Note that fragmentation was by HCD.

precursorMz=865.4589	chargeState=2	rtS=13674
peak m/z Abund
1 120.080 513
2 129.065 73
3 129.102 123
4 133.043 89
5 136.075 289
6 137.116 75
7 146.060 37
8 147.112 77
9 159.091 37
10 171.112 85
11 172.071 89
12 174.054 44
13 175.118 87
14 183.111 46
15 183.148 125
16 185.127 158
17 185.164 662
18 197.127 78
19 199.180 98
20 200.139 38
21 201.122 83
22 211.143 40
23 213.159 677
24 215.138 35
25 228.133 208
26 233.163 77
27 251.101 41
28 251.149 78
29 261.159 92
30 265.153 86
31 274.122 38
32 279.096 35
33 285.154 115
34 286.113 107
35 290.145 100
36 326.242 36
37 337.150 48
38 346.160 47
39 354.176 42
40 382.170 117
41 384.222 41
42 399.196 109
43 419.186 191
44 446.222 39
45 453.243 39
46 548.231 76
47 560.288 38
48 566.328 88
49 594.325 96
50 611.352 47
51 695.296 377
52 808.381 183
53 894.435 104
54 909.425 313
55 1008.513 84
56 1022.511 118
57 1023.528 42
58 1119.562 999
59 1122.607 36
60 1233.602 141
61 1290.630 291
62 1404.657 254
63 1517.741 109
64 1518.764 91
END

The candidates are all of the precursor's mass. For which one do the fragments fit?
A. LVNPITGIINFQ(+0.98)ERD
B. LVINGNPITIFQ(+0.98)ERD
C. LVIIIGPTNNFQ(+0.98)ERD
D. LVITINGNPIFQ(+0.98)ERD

LVINGNPITIFQ(+0.98)ERD, option B.

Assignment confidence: almost certain, 99%
Peak identities: Imm-F at 120.08, int(NG) at 172.07, int(PI-CO) at 183.15, a2 at 185.16, int(IT-H2O) at 197.13, int(IN-CO) at 200.14, int(PI) at 211.14, b2 at 213.16, int(IT) at 215.14, int(IN) at 228.13, int(IF-CO) at 233.16, int(IF) at 261.16, int(ING) at 285.15, int(NGN) at 286.11, y2 at 290.15, b3 at 326.24, int(VING) at 384.22, int(INGN) at 399.20, y3 at 419.19, y4 at 548.23, y9(2+) at 560.29, b6-NH3 at 594.33, b6 at 611.35, y5 at 695.30, y6 at 808.38, y7 at 909.43, y8 at 1022.51, y9 at 1119.56, y10 at 1233.60, y11 at 1290.63, y12 at 1404.66, y13 at 1517.74